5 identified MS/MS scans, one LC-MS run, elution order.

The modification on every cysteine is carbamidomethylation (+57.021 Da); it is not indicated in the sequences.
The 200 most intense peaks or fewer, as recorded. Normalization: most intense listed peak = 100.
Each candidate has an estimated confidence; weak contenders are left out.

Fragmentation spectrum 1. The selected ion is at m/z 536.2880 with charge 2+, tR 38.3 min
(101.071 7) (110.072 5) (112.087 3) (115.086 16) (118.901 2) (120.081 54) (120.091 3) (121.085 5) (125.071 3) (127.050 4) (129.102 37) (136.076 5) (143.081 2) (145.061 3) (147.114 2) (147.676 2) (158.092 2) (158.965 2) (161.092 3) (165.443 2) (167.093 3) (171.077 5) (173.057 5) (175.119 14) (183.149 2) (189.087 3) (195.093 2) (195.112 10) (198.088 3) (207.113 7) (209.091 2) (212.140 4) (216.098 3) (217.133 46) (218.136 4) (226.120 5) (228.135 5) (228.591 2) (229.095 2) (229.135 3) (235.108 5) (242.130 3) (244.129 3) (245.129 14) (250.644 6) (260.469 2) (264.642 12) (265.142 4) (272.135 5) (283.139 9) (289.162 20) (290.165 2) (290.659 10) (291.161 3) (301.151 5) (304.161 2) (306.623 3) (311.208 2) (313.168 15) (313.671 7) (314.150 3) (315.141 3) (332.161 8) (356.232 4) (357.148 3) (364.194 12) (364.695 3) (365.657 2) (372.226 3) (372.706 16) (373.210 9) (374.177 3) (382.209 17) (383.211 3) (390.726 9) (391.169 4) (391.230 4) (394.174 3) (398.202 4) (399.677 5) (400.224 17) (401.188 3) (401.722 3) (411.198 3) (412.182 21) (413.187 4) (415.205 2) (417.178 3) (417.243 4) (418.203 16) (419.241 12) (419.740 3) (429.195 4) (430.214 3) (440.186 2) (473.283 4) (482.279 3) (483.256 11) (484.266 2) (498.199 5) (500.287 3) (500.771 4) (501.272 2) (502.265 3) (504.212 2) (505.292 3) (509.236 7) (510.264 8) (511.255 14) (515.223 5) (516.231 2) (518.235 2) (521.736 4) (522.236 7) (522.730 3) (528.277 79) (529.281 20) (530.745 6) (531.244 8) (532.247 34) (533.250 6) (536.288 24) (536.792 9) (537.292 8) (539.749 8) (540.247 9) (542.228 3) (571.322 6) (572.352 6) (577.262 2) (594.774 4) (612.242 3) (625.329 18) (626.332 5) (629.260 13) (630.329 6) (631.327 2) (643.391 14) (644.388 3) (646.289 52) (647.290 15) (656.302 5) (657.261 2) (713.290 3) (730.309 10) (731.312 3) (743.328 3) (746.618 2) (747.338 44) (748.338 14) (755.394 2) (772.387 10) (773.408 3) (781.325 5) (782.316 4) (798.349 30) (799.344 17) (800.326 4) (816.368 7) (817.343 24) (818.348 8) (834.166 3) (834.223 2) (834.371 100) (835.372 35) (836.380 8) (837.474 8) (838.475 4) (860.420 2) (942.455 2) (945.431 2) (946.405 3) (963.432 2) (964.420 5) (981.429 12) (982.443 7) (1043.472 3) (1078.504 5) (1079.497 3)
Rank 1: AYGHAVNLAR
ID confidence: fairly high, 90%
Alternative assignments: none
Peak identities: 175.119 [y1], 473.283 [y4], 572.352 [y5], 643.391 [y6], 390.726 [y7^2], 837.474 [y8], 419.241 [y8^2], 500.771 [y9^2], 235.108 [b2], 158.092 [y1-NH3], 207.113 [a2], 536.288 [precursor^2], 110.072 [imm. H], 112.087 [imm. R-NH3], 136.076 [imm. Y], 391.230 [y7^2 M+1], 419.740 [y8^2 M+1], 501.272 [y9^2 M+1], 536.792 [precursor^2 M+1], 537.292 [precursor^2 M+2], 838.475 [y8 M+1]
Apparently also in the isolation window: GDKVQPFSTNNENR (3+), giving 173.057 [b2], 289.162 [y2], 301.151 [b3], 418.203 [y3], 528.277 [b5], 532.247 [y4], 625.329 [b6], 646.289 [y5], 747.338 [y6], 834.371 [y7]

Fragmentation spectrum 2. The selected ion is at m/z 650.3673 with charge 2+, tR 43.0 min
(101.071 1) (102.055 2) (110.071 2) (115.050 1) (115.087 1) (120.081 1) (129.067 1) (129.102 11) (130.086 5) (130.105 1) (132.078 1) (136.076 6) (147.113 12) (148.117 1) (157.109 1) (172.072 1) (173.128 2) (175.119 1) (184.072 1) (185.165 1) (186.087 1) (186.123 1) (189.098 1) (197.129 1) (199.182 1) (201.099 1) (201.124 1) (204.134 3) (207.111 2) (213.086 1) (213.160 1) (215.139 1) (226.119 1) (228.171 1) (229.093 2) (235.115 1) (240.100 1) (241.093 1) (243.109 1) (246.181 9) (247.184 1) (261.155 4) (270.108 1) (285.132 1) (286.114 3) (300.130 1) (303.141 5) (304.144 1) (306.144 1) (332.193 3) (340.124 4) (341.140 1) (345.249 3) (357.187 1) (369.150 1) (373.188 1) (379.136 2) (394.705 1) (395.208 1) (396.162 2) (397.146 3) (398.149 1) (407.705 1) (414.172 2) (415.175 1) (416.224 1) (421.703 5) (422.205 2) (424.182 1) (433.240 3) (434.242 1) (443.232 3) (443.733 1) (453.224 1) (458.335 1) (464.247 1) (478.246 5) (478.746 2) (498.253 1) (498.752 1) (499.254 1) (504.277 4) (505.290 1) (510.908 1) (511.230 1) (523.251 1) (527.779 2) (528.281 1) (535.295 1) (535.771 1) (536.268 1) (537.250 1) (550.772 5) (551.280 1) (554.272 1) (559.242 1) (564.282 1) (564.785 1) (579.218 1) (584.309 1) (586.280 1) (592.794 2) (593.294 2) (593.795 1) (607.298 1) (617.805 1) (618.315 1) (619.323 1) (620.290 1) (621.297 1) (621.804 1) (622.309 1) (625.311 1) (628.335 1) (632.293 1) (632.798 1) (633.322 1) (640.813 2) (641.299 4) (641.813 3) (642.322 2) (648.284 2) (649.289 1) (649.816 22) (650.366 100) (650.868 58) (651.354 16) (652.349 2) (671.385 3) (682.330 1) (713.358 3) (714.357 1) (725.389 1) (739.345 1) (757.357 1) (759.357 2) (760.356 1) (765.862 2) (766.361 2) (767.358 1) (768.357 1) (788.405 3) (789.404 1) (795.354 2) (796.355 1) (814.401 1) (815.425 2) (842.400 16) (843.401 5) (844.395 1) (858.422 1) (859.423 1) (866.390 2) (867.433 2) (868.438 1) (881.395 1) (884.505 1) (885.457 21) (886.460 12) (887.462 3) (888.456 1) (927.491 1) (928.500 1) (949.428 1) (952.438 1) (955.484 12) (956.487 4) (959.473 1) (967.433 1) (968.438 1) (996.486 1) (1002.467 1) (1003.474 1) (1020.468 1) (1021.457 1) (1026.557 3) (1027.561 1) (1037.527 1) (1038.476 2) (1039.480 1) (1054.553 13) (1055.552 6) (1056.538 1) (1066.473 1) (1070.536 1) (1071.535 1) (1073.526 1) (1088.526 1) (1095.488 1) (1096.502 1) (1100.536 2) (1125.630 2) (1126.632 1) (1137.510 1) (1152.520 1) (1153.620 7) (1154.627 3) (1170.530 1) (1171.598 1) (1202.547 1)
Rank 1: RTSAPAEEIVVK
ID confidence: high, 99%
Alternative assignments: none
Peak identities: 147.113 [y1], 246.181 [y2], 345.249 [y3], 458.335 [y4], 884.505 [y8], 416.224 [b4], 584.309 [b6], 713.358 [b7], 842.400 [b8], 421.703 [b8^2], 955.484 [b9], 478.246 [b9^2], 1054.553 [b10], 527.779 [b10^2], 1153.620 [b11], 129.102 [y1-H2O], 130.086 [y1-NH3], 228.171 [y2-H2O], 1037.527 [b10-NH3], 814.401 [a8], 927.491 [a9], 1026.557 [a10], 1125.630 [a11], 650.366 [precursor^2], 102.055 [imm. E], 130.105 [y1-H2O M+1], 148.117 [y1 M+1], 247.184 [y2 M+1], 422.205 [b8^2 M+1], 478.746 [b9^2 M+1], 528.281 [b10^2 M+1], 650.868 [precursor^2 M+1], 714.357 [b7 M+1], 843.401 [b8 M+1], 928.500 [a9 M+1], 956.487 [b9 M+1], 1027.561 [a10 M+1], 1055.552 [b10 M+1], 1126.632 [a11 M+1], 1154.627 [b11 M+1]

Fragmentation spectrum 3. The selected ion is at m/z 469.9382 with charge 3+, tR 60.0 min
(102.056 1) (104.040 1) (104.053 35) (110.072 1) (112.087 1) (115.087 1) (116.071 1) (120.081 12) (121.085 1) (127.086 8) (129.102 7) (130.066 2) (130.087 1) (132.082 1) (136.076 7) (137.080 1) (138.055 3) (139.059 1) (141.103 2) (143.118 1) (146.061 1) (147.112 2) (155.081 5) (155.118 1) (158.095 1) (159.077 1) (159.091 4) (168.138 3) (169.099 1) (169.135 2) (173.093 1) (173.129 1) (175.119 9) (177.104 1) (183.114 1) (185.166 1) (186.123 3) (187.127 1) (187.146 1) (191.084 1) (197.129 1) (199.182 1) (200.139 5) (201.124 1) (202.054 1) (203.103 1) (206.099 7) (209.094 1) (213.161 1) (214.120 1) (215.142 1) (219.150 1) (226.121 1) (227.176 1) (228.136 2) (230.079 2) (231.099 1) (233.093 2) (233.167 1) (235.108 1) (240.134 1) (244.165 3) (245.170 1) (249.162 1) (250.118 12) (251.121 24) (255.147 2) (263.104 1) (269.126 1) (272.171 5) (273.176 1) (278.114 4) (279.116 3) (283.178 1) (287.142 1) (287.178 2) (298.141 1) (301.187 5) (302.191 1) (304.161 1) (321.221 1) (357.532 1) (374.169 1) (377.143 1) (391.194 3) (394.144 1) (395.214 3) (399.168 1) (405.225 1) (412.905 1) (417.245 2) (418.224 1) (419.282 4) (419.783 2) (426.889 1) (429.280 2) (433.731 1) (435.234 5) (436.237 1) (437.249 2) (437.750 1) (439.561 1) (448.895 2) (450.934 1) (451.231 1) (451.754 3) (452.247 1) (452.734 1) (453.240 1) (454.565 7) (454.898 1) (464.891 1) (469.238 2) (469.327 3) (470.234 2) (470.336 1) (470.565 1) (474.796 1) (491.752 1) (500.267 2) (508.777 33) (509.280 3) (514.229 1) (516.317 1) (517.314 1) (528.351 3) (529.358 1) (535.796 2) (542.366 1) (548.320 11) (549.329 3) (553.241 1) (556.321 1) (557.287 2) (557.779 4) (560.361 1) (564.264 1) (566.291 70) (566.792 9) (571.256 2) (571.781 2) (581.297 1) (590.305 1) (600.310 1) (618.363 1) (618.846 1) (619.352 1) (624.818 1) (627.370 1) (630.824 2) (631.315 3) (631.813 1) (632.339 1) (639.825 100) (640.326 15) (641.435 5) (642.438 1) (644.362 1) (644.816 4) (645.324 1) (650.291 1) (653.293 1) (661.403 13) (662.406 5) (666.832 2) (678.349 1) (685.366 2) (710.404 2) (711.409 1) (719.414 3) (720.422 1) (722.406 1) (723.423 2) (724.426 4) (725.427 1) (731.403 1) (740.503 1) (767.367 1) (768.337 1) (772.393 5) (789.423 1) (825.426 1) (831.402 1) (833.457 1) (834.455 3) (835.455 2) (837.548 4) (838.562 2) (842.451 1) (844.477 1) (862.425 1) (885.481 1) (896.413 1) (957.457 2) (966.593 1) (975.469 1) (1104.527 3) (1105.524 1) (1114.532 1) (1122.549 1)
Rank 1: GPWTEPVLVKPGK
ID confidence: fairly high, 90%
Alternative assignments: none
Peak identities: 147.112 [y1], 301.187 [y3], 429.280 [y4], 215.142 [y4^2], 528.351 [y5], 641.435 [y6], 321.221 [y6^2], 740.503 [y7], 837.548 [y8], 419.282 [y8^2], 966.593 [y9], 627.370 [y11^2], 450.934 [y12^3], 155.081 [b2], 571.256 [b5], 767.367 [b7], 129.102 [y1-H2O], 130.087 [y1-NH3], 186.123 [y2-H2O], 283.178 [y3-H2O], 474.796 [y9-H2O^2], 618.363 [y11-H2O^2], 553.241 [b5-H2O], 650.291 [b6-H2O], 127.086 [a2], 102.056 [imm. E], 159.091 [imm. W], 187.127 [y2-H2O M+1], 302.191 [y3 M+1], 419.783 [y8^2 M+1], 529.358 [y5 M+1], 642.438 [y6 M+1]

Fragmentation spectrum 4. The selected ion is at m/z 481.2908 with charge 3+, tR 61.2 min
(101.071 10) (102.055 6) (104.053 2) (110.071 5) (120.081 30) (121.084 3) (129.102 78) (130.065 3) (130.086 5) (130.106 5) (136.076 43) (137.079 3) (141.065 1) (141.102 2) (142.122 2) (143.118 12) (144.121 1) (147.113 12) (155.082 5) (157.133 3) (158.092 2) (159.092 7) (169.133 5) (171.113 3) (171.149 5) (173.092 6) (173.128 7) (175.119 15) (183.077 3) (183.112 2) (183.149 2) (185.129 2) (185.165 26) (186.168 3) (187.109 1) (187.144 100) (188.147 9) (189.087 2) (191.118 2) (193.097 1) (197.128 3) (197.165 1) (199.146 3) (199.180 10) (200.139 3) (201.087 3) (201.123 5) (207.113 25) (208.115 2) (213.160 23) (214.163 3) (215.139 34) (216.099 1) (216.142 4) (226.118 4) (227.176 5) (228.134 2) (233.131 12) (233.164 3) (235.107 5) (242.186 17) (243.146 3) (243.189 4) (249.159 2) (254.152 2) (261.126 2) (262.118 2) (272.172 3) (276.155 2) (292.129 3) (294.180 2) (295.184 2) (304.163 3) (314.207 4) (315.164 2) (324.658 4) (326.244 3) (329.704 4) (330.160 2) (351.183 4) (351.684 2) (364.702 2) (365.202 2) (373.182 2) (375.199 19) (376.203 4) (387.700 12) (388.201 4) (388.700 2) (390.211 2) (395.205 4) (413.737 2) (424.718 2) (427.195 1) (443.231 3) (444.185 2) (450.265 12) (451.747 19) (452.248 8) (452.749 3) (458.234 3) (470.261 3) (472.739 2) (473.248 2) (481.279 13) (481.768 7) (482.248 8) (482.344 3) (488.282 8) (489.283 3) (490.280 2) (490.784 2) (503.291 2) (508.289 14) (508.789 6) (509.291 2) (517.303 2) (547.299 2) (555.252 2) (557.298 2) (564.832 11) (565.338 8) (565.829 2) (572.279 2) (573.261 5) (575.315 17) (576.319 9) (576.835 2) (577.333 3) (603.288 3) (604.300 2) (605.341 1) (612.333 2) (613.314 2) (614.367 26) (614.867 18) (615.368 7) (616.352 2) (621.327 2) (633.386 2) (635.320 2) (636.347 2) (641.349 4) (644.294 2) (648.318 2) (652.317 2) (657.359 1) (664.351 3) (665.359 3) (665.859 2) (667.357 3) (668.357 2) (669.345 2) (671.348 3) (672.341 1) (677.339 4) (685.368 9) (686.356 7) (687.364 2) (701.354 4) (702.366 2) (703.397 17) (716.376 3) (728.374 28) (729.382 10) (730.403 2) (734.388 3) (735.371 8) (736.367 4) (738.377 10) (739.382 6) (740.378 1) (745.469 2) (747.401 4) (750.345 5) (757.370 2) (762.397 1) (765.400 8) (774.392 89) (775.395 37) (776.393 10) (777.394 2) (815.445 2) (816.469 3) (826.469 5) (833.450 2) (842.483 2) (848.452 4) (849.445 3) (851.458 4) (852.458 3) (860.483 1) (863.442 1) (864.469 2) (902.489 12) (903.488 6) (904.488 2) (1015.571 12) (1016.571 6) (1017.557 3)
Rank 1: TLVILKPCTLQR
ID confidence: high, 99%
Alternative assignments: none
Peak identities: 175.119 [y1], 677.339 [y5], 774.392 [y6], 387.700 [y6^2], 902.489 [y7], 451.747 [y7^2], 1015.571 [y8], 508.289 [y8^2], 564.832 [y9^2], 614.367 [y10^2], 215.139 [b2], 314.207 [b3], 158.092 [y1-NH3], 757.370 [y6-NH3], 443.231 [y7-NH3^2], 197.128 [b2-H2O], 187.144 [a2], 326.244 [int LVI], 101.071 [imm. Q], 188.147 [a2 M+1], 216.142 [b2 M+1], 388.201 [y6^2 M+1], 388.700 [y6^2 M+2], 452.248 [y7^2 M+1], 452.749 [y7^2 M+2], 508.789 [y8^2 M+1], 509.291 [y8^2 M+2], 565.338 [y9^2 M+1], 614.867 [y10^2 M+1], 615.368 [y10^2 M+2], 775.395 [y6 M+1], 776.393 [y6 M+2], 777.394 [y6 M+3], 903.488 [y7 M+1], 904.488 [y7 M+2], 1016.571 [y8 M+1]
Apparently also in the isolation window: EAFNKLYSIAER (3+), giving 201.087 [b2], 304.163 [y2], 375.199 [y3], 488.282 [y4], 575.315 [y5], 738.377 [y6], 851.458 [y7]

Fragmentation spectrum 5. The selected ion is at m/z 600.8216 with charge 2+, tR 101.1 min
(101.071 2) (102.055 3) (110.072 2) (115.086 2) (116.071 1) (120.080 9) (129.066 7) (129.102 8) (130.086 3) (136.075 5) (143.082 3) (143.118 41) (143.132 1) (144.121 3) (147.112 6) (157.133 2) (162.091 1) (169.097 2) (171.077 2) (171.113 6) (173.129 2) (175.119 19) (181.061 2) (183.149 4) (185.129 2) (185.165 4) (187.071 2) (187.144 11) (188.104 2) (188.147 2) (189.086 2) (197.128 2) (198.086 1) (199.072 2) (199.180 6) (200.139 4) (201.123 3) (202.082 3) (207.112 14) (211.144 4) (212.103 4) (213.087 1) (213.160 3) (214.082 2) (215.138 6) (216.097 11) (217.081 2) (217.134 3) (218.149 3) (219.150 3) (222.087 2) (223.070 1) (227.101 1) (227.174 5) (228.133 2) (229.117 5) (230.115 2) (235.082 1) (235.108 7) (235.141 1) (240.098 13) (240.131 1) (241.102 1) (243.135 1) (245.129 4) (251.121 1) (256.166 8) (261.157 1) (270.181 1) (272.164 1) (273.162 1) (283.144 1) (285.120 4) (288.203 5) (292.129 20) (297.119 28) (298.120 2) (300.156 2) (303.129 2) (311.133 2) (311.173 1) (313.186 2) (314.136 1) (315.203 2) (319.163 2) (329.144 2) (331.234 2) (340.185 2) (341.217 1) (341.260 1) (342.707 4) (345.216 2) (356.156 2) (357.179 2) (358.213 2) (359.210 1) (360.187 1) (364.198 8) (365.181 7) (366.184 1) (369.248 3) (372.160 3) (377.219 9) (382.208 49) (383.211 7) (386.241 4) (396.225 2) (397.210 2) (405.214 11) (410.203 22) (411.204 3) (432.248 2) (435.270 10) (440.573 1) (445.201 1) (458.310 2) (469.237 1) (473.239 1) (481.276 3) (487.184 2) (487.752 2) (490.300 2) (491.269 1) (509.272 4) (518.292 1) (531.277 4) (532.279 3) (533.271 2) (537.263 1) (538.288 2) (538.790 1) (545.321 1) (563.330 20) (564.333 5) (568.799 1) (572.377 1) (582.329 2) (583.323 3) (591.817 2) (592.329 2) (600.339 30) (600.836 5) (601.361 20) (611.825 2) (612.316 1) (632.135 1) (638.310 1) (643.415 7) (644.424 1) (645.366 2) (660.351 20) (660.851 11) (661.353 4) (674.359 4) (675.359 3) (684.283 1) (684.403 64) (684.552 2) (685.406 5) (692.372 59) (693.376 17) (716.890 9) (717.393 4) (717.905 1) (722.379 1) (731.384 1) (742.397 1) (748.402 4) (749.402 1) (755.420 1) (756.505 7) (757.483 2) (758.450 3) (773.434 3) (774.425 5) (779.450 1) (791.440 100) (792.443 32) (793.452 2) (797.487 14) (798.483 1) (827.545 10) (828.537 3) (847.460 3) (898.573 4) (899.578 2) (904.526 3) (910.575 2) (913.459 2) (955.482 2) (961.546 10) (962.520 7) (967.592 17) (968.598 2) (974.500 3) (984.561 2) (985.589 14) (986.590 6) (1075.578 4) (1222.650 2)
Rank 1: (pyro)-QQGIVEQFIR
ID confidence: high, 99%
Alternative assignments: none
Peak identities: 175.119 [y1], 288.203 [y2], 435.270 [y3], 563.330 [y4], 692.372 [y5], 791.440 [y6], 396.225 [y6^2], 904.526 [y7], 961.546 [y8], 481.276 [y8^2], 240.098 [b2], 297.119 [b3], 410.203 [b4], 509.272 [b5], 638.310 [b6], 545.321 [y4-H2O], 674.359 [y5-H2O], 773.434 [y6-H2O], 222.087 [b2-H2O], 223.070 [b2-NH3], 212.103 [a2], 382.208 [a4], 591.817 [precursor-H2O^2], 270.181 [int GIV], 357.179 [int VEQ], 101.071 [imm. Q], 102.055 [imm. E], 120.080 [imm. F], 241.102 [b2 M+1], 298.120 [b3 M+1], 383.211 [a4 M+1], 411.204 [b4 M+1], 564.333 [y4 M+1], 675.359 [y5-H2O M+1], 693.376 [y5 M+1], 792.443 [y6 M+1], 793.452 [y6 M+2]
Apparently also in the isolation window: SFGLIPEIIGR (2+), giving 235.108 [b2], 292.129 [b3], 405.214 [b4], 458.310 [y4], 684.403 [y6], 797.487 [y7], 910.575 [y8], 967.592 [y9]

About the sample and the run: Enzymatic digestion was performed using trypsin. Fragmentation was carried out by HCD, with Orbitrap Exploris 480 as the instrument.